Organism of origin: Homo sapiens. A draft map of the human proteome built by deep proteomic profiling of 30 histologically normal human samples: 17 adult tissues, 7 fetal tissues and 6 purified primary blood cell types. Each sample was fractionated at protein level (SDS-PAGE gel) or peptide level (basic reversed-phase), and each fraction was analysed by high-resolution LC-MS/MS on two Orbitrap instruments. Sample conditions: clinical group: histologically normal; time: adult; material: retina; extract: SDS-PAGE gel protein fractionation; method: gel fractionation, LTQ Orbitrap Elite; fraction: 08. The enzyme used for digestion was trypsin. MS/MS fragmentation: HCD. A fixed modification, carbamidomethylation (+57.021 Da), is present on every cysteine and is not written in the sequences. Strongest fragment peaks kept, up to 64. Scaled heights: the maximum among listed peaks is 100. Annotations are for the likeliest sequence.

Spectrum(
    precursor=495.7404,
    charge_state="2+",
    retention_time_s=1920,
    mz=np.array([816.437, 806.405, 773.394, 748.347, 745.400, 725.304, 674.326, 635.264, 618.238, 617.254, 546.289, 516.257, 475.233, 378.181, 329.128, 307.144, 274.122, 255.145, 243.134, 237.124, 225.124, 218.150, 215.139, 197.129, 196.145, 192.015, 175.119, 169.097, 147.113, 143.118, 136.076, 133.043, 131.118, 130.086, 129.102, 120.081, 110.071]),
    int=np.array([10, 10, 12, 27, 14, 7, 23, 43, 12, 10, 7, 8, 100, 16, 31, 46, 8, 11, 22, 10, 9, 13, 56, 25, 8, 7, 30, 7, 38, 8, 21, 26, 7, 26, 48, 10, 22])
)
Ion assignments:
* 129.102 = y1-H2O
* 130.086 = y1-NH3
* 133.043 = imm(C(cam))
* 147.113 = y1
* 169.097 = int. PA
* 215.139 = a2
* 225.124 = b2-H2O
* 243.134 = b2
* 274.122 = int. IC
* 307.144 = y2
* 329.128 = int. CPA
* 378.181 = y3
* 475.233 = y4
* 618.238 = y5-NH3
* 635.264 = y5
* 748.347 = y6
Suggested sequence: ELICPACK
ID confidence: secure
Molecular formula: C41H71N11O13S2
Calculated mass: 989.4674 Da
Intensity explained: 66%
From protein: E3 ubiquitin-protein ligase TRIM36 (TRIM36, Q9NQ86)
Position in protein: 30-37
Neutral mass: 989.466 Da
Order not shown by the fragments: E1-L2